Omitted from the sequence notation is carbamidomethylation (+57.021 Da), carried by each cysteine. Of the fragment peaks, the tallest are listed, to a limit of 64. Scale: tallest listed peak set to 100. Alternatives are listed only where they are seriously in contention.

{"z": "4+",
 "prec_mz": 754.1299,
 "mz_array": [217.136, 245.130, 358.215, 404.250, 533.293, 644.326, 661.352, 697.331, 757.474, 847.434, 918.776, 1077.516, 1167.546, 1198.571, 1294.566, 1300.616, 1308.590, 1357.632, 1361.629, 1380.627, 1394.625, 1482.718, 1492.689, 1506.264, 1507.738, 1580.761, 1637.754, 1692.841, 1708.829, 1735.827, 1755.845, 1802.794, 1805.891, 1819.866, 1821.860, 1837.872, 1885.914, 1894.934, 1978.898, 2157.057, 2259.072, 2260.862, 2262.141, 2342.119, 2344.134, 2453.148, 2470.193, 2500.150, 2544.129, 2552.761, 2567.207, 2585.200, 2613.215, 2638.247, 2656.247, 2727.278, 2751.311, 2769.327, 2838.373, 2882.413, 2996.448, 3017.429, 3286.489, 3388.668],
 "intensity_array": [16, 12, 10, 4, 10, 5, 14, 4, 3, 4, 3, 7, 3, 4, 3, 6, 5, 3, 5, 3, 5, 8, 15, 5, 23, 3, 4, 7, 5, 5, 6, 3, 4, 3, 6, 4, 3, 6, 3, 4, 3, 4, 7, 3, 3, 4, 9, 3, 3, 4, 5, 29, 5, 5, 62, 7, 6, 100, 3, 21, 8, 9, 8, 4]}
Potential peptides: {"MLLADQGQSWKEEVVTVETWQEGSLK, carrying a sodium ion in place of a proton (+21.982 Da) at an undetermined site": "90%"}
Organism: Homo sapiens; Observed mass: 3012.490 Da
Assigned peaks: y4 404.25; y5 533.29; y6 661.35; y7 847.43; y9 1077.52; y15 1755.85; y18 2157.06; y20 2342.12; y21 2470.19; y22 2585.20; y23 2656.25; y24 2769.33; y25 2882.41; b2 245.13; b3 358.22; b14 1637.75; b16 1837.87; y6-NH3 644.33; y21-NH3 2453.15; y22-H2O 2567.21; y23-H2O 2638.25; y24-H2O 2751.31; b16-H2O 1819.87; a2 217.14

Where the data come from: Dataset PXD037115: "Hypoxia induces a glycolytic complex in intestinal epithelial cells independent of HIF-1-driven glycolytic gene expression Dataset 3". Source organism: Homo sapiens. Conditions of this sample: strain: Caco-2; material: cells. Proteolytic enzyme: trypsin. Source instrument: Q Exactive. Fragment peaks have been charge-reduced to 1+ wherever their charge could be determined.